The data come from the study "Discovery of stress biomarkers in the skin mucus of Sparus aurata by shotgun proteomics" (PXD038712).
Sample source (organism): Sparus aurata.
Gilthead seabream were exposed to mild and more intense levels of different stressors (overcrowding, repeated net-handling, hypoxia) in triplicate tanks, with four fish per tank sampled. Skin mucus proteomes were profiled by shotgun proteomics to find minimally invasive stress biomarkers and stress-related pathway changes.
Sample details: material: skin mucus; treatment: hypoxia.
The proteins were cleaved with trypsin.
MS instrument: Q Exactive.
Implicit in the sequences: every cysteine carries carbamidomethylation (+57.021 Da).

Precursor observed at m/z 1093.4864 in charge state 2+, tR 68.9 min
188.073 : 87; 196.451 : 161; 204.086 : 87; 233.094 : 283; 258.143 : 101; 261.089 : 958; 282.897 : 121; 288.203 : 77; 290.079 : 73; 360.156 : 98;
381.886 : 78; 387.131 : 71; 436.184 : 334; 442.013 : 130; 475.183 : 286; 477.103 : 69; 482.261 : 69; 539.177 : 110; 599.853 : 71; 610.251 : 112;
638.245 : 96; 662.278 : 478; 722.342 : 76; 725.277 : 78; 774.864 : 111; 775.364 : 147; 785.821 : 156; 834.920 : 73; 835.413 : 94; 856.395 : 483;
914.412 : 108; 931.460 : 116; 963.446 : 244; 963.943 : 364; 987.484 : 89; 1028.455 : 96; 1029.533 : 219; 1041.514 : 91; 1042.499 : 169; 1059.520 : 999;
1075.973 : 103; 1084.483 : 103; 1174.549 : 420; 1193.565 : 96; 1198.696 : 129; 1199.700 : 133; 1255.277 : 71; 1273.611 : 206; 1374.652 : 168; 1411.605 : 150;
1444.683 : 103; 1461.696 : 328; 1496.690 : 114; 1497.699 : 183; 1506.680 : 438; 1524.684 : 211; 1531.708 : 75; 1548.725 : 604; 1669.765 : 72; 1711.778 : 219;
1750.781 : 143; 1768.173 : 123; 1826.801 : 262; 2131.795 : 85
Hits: {"MEVDYSSTVDQRLPECEK": "99%"}
Modifications: only the fixed ones
Formula: C90H144N24O35S2
Monoisotopic mass: 2184.9667 Da
Cleavages seen: 13 of 17
Organism: Sparus aurata
Order taken from the database: M1-E2, P14-E15, C16-K18
Peak labels: 233.094 a2+, 258.143 y2-H2O+, 261.089 b2+, 290.079 EC internal, 360.156 b3+, 387.131 PEC internal, 436.184 y3+, 475.183 b4+, 610.251 a5+, 638.245 b5+, 662.278 y5+, 722.342 y12-H2O++, 725.277 b6+, 774.864 y13++, 775.364 y6+, 856.395 y14++, 931.460 y7+, 963.446 y16++, 963.943 y16++ M+1, 1041.514 y8-H2O+, 1042.499 y8-NH3+, 1059.520 y8+, 1084.483 precursor-H2O++, 1174.549 y9+, 1273.611 y10+, 1374.652 y11+, 1411.605 b12+, 1461.696 y12+, 1496.690 a13+, 1497.699 a13+ M+1, 1506.680 b13-H2O+, 1524.684 b13+, 1531.708 y13-NH3+, 1548.725 y13+, 1711.778 y14+, 1750.781 b15+, 1826.801 y15+